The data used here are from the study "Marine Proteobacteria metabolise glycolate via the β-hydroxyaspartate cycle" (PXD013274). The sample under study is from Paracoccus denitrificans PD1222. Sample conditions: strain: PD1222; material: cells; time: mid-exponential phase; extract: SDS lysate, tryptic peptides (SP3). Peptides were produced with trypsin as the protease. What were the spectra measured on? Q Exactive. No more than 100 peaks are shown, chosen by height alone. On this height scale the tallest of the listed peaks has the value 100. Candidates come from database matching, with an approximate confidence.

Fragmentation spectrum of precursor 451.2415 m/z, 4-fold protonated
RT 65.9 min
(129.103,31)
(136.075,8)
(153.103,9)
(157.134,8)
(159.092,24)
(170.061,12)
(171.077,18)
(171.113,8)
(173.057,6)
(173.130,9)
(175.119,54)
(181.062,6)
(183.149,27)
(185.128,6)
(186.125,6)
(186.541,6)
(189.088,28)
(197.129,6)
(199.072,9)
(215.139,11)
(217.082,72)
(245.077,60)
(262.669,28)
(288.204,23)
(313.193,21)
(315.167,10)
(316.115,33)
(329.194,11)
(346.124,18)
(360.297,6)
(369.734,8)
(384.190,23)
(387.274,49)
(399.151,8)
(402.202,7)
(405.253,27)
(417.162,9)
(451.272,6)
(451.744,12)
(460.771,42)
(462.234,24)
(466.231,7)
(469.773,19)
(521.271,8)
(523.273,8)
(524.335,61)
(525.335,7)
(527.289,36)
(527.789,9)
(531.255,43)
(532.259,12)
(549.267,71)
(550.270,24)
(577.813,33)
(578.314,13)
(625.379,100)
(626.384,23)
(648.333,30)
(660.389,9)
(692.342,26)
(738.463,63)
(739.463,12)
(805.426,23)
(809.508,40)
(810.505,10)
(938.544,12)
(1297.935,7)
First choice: KGEFSVTDEALTHVIR
Assignment confidence: secure
Modified residues: none; Elemental formula: C79H128N22O26; Calculated monoisotopic mass: 1800.9370 Da; Intensity explained: 79%; Bond coverage: 14 of 15; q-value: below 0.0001; Neutral mass: 1800.937 Da
Peak labels:
y5	625.38
int TD	217.08
b5	549.27
y6	738.46
y4	524.34
int DE	245.08
y1	175.12
y3	387.27
b5-H2O	531.26
y8-H2O++	460.77
y7	809.51
y9++	527.29
int DEA	316.12
y10++	577.81
b6	648.33
y4++	262.67
int TD-CO	189.09
y7++	405.25
b5 iso1	550.27
b4	462.23
y5 iso1	626.38
y2	288.20
y5++	313.19
y8++	469.77
int TDE	346.12
y10++ iso1	578.31
y8	938.54
y6 iso1	739.46
b5-H2O iso1	532.26
int LT	215.14
y7 iso1	810.51
b3	315.17
int TDEA	417.16
y9++ iso1	527.79
int TD-H2O	199.07
y6++	369.73
a5	521.27
int AL-CO	157.13
y4 iso1	525.34
b2	186.13
int LT-H2O	197.13
int AL	185.13